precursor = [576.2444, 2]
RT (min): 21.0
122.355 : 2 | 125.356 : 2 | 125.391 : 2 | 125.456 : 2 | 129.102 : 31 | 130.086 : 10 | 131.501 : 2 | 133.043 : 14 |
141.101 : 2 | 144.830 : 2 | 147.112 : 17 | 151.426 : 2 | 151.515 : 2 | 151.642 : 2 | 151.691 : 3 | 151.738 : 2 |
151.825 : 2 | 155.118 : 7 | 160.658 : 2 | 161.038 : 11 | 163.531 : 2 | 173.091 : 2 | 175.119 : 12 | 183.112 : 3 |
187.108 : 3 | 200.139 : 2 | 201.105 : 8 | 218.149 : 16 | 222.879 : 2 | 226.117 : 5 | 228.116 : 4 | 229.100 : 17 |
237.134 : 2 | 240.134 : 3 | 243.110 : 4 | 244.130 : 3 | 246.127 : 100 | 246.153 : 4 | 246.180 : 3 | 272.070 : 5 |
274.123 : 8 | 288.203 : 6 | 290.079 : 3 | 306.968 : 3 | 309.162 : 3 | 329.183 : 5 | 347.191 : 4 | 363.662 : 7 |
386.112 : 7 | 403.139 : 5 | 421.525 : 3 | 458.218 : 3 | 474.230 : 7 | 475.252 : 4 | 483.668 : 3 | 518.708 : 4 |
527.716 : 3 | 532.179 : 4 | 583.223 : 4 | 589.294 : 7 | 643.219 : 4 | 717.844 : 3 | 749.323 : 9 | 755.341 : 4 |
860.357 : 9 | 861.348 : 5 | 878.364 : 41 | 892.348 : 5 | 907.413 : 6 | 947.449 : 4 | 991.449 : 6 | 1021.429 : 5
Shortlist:
1. C(cam)IEC(cam)NQEAK [0.99]
Mods: carbamidomethylation on C1 and carbamidomethylation on C4
Theoretical neutral mass: 1150.4747 Da
Error: -0.4 ppm
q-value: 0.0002
From protein: Protein ARV1 (ARV1, Q9H2C2)
Location: 34-42
Labelled peaks: 129.10 = y1-H2O; 130.09 = y1-NH3; 133.04 = a1; 147.11 = y1; 200.14 = y2-H2O; 218.15 = y2; 243.11 = internal NQ; 246.13 = a2; 272.07 = internal EC(cam)-H2O; 274.12 = b2; 290.08 = internal EC(cam); 329.18 = y3-H2O; 347.19 = y3; 403.14 = internal C(cam)NQ; 475.25 = y4; 532.18 = internal EC(cam)NQ; 589.29 = y5; 749.32 = y6; 860.36 = y7-H2O; 878.36 = y7; 991.45 = y8

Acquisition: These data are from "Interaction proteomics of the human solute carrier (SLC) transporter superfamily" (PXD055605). The sample was prepared from Homo sapiens. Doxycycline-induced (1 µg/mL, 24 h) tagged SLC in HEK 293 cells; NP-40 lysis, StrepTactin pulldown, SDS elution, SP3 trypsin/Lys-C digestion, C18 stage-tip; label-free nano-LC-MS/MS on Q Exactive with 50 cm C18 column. Conditions of this sample: strain: HEK 293 Jump In T-REx; material: cells; genotype: overexpression of strep-HA-tagged SLC15A3; treatment: doxycycline induction; dose: 1 µg/mL doxycycline; time: 24 h induction; medium: high-glucose DMEM with 10% FBS; extract: StrepTactin affinity purification. The peptides come from proteins digested with trypsin. Spectra from Q Exactive, fragmentation method HCD.